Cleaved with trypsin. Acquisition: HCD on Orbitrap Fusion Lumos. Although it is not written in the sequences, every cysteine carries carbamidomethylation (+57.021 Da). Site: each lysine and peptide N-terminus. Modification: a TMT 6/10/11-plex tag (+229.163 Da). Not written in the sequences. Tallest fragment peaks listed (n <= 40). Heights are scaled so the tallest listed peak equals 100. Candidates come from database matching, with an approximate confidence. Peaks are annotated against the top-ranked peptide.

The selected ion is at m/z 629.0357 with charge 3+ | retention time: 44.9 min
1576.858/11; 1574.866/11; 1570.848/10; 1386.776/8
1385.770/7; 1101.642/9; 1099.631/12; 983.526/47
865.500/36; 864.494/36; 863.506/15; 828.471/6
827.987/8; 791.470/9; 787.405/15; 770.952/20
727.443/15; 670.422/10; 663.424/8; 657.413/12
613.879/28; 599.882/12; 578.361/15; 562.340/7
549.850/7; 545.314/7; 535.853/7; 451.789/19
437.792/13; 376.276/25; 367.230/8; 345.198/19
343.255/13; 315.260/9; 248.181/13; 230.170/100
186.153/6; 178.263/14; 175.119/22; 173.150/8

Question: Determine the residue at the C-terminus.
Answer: Arginine, i.e. R.

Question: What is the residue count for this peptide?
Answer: 13 amino acid residues.

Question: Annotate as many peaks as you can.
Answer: 175.119: y1, 230.170: cleaved tag, 345.198: b1, 451.789: b4 2+, 545.314: b3, 549.850: b6 2+, 578.361: b7 2+, 613.879: b8 2+, 670.422: b9 2+, 727.443: b10 2+, 770.952: y12 2+, 787.405: y7, 791.470: b11 2+, 983.526: y9

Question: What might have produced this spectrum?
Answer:
* DLSKPVGALNQER (near certain, 99%)

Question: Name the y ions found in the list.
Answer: y1, y7, y9 and y12.

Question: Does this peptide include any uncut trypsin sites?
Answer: Missed sites: 0.

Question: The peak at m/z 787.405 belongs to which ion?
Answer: m/z 787.405 corresponds to y7, i.e. the last 7 residues (GALNQER), charge 1+.

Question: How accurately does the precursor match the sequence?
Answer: The calculated m/z is 629.0351, so the error is +1.0 ppm.